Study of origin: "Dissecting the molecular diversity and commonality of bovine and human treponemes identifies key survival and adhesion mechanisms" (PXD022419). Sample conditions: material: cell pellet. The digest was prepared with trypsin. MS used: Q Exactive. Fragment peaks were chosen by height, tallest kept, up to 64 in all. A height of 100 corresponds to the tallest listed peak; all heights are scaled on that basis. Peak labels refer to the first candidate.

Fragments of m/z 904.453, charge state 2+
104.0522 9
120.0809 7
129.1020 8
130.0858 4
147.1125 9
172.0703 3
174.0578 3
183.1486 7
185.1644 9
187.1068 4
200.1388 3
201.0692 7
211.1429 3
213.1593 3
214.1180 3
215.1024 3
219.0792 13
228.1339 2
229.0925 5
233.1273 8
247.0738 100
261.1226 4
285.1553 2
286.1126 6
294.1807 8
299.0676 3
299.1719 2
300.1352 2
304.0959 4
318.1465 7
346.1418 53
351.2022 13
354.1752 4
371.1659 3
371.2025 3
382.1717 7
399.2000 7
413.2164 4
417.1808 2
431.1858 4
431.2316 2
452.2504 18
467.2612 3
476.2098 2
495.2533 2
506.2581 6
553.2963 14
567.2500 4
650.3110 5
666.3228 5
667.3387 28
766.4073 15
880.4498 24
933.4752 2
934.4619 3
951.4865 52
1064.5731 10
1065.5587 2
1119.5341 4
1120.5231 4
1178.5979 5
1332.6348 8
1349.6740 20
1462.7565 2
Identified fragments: 104.0522 is immonium M, 120.0809 is immonium F, 129.1020 is y1-18, 130.0858 is y1-17, 147.1125 is y1, 172.0703 is int. GN, 185.1644 is int. VI-28, 187.1068 is int. DV-28, 200.1388 is int. NI-28, 213.1593 is int. VI, 214.1180 is int. NV, 215.1024 is int. DV, 219.0792 is a2, 228.1339 is int. NI, 229.0925 is int. NN, 247.0738 is b2, 285.1553 is int. IGN, 286.1126 is int. GNN, 294.1807 is y2, 299.1719 is int. NIA, 318.1465 is a3, 346.1418 is b3, 351.2022 is y3, 399.2000 is int. IGNN, 413.2164 is int. NNIA, 452.2504 is y4, 553.2963 is y5, 650.3110 is y6-17, 667.3387 is y6, 766.4073 is y7, 880.4498 is y8, 933.4752 is y9-18, 934.4619 is y9-17, 951.4865 is y9, 1064.5731 is y10, 1349.6740 is y13, 1462.7565 is y14
Proposed peptide: MDVIGNNIANVNTTGFK
Assignment confidence: confident
Elemental formula: C77H126N22O26S | Calculated mass: 1806.8934 Da | Stretches of unproven order: M1-D2, G5-N7